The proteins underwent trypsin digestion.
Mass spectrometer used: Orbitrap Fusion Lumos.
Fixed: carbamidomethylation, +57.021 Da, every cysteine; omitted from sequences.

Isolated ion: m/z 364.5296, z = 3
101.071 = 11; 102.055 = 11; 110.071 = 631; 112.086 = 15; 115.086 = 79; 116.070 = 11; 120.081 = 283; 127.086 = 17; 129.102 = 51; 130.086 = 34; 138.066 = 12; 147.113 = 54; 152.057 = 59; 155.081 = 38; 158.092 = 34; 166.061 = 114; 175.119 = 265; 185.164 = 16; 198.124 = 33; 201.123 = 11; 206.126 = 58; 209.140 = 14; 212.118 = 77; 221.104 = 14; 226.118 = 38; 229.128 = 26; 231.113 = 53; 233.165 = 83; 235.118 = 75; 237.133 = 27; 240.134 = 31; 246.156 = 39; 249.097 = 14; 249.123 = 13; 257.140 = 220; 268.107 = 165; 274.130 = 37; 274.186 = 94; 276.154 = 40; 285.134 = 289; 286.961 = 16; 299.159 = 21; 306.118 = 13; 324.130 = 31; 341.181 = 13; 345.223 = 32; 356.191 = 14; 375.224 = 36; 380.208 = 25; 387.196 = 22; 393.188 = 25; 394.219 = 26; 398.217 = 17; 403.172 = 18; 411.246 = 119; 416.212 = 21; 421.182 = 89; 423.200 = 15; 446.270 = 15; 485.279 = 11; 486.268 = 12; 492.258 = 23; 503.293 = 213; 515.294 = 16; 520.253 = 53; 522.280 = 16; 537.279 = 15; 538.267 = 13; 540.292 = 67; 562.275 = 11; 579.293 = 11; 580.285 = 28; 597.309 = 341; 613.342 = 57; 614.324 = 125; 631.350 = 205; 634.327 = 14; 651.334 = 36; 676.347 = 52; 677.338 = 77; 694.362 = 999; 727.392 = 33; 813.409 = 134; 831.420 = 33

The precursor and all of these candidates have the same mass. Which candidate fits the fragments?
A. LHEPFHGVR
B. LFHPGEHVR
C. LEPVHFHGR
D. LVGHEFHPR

B, that is, LFHPGEHVR. Matched b and y ions stand at 2 for A, 11 for B, 1 for C and 1 for D.

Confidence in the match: firm
Fragment annotation:
E immonium: 102.055
H immonium: 110.071
R-NH3 immonium: 112.086
F immonium: 120.081
internal-PG-CO: 127.086
internal-PG: 155.081
y1-NH3: 158.092
y1: 175.119
y3^2: 206.126
internal-HV-CO: 209.140
a2: 233.165
internal-HP: 235.118
internal-HV: 237.133
internal-FH-CO: 257.140
y2: 274.186
internal-FH: 285.134
y5^2: 299.159
internal-GEH-H2O: 306.118
internal-GEH: 324.130
b3-H2O: 380.208
y3-NH3: 394.219
b3: 398.217
y3: 411.246
y7^2: 416.212
internal-HPGE: 421.182
internal-GEHV: 423.200
internal-PGEHV: 520.253
y4-H2O: 522.280
y4: 540.292
y5-H2O: 579.293
y5-NH3: 580.285
y5: 597.309
y6-H2O: 676.347
y6-NH3: 677.338
y6: 694.362
y7-H2O: 813.409
y7: 831.420